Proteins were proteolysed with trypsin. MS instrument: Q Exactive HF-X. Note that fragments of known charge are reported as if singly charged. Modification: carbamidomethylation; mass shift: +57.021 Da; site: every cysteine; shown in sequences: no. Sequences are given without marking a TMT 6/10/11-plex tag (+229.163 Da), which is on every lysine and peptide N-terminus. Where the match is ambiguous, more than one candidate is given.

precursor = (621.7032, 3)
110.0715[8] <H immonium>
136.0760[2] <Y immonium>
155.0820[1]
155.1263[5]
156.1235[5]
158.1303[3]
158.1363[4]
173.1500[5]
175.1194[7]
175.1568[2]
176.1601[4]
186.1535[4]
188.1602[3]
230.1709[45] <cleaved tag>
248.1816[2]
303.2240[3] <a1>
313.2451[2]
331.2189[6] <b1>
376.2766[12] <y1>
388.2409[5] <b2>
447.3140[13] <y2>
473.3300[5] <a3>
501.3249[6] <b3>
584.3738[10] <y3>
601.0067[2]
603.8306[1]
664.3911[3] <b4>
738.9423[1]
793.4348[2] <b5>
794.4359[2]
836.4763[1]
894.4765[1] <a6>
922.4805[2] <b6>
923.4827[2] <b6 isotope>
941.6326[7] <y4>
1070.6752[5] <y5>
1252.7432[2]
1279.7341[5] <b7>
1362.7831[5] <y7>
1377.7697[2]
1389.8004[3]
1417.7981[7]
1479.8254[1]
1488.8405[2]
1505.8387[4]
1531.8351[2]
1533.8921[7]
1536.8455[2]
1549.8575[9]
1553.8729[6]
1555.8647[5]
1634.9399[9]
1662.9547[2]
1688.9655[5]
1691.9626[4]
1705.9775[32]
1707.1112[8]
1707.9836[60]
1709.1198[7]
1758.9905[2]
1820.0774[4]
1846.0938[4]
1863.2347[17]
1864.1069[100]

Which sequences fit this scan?
TGIYEEKHAK
Assignment confidence: 99%